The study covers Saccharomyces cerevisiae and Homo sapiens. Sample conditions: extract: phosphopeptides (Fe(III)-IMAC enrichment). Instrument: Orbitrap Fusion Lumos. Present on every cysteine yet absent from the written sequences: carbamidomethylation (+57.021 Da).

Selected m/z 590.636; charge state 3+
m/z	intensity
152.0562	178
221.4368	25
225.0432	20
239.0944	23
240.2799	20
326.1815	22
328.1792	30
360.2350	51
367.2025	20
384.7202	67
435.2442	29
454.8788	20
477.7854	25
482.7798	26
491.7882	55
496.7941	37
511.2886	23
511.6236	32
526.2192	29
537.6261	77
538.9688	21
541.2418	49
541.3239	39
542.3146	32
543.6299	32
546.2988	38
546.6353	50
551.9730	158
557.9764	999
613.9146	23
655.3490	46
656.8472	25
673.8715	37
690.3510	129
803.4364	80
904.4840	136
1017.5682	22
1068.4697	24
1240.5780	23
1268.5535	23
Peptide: not identified